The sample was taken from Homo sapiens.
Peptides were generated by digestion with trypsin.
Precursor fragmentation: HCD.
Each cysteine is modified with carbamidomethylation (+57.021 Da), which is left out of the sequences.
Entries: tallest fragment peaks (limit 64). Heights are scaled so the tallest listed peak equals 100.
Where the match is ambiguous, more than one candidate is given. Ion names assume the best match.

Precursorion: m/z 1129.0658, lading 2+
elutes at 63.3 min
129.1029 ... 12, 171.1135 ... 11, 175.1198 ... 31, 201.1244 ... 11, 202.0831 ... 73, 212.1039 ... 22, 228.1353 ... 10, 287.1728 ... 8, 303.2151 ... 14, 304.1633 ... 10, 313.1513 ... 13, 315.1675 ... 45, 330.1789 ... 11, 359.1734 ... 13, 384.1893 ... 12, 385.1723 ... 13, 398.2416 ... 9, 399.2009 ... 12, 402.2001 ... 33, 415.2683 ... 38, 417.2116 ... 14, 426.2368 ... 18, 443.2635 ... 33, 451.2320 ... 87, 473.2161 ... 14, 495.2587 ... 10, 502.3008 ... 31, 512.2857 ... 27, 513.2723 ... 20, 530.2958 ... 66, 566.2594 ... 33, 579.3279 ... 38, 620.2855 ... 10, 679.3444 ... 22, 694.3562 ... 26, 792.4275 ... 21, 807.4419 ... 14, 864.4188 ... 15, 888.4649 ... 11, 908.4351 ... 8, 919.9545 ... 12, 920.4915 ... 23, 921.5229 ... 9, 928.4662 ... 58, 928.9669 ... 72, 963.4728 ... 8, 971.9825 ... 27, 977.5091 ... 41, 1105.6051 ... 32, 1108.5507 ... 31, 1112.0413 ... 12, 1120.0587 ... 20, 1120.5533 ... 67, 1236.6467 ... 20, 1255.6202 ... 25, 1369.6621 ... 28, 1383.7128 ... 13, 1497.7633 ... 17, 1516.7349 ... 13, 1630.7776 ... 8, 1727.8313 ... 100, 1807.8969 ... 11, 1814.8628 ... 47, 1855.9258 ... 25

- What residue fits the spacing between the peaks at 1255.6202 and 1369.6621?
  The distance between the peaks is 114.0419, which fits the residue mass of asparagine (N), 114.0429.

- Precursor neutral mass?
  Neutral mass: 2256.117 Da; formula: (m/z − 1.00728) × 2.

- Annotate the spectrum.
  {"175.1198": "y1", "201.1244": "IS internal", "202.0831": "SN internal", "212.1039": "PN internal", "228.1353": "NI internal", "304.1633": "y2", "313.1513": "b3-NH3", "315.1675": "SNI internal", "330.1789": "b3", "359.1734": "PNF internal", "402.2001": "SNIS internal", "415.2683": "a4", "426.2368": "b4-NH3", "443.2635": "b4", "451.2320": "y3", "473.2161": "PNFN internal", "502.3008": "a5", "512.2857": "b5-H2O", "513.2723": "b5-NH3", "530.2958": "b5", "566.2594": "y4", "620.2855": "PNFNF internal", "679.3444": "y5", "792.4275": "y6", "864.4188": "y14++", "888.4649": "b8", "920.4915": "y7", "977.5091": "y8", "1108.5507": "y9", "1120.0587": "parent-H2O++", "1120.5533": "parent-NH3++", "1255.6202": "y10", "1369.6621": "y11", "1516.7349": "y12", "1630.7776": "y13", "1727.8313": "y14", "1814.8628": "y15"}

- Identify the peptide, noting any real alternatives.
  KSNISPNFNFMGQLLDFER
Est. probability: 99%

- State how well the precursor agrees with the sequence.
  A theoretical m/z of 1129.0571 puts the error at +7.7 ppm.